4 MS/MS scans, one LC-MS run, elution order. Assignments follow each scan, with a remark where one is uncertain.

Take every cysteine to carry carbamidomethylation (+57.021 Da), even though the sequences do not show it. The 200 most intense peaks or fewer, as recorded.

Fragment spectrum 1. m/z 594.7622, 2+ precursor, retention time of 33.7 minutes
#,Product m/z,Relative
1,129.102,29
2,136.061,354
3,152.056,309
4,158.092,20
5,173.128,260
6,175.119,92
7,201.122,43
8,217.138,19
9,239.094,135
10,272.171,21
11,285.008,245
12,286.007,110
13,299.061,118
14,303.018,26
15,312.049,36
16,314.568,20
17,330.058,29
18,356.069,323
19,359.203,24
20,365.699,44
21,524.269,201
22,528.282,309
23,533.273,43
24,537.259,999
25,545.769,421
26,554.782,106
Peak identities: no ion series assigned
Suggested sequence: no peptide assigned
Measured neutral mass: 1187.510 Da

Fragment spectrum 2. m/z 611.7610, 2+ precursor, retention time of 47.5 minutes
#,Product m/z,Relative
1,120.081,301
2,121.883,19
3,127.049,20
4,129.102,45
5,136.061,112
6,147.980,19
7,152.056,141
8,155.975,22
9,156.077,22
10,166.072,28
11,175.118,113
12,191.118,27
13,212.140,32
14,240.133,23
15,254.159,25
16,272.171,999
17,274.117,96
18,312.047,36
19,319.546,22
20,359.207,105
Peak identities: no ion series assigned
Suggested sequence: no reliable match
Measured neutral mass: 1221.507 Da

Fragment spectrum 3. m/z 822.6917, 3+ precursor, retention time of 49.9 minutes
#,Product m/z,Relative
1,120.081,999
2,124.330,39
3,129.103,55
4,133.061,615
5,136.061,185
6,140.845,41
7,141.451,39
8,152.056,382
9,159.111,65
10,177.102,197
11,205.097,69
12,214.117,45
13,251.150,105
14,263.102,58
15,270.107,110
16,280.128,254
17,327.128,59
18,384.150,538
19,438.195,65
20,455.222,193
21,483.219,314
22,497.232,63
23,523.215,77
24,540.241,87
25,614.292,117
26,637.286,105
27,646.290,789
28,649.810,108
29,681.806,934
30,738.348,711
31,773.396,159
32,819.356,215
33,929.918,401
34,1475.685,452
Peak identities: no ion series assigned
Suggested sequence: unknown
Measured neutral mass: 2465.053 Da

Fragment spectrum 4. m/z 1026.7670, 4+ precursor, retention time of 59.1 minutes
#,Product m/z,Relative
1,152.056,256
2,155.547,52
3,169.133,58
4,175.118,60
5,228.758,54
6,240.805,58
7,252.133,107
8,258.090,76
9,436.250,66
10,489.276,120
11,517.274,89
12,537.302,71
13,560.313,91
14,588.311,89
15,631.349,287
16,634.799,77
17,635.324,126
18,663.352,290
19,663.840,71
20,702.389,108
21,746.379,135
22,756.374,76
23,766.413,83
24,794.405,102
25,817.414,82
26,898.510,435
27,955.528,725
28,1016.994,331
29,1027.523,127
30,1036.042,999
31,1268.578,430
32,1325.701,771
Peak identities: no ion series assigned
Suggested sequence: unidentified
Measured neutral mass: 4103.039 Da

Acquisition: The specimen is from Homo sapiens. Sample details: material: cancer cell line. enzyme=trypsin. Which instrument? Q Exactive Plus.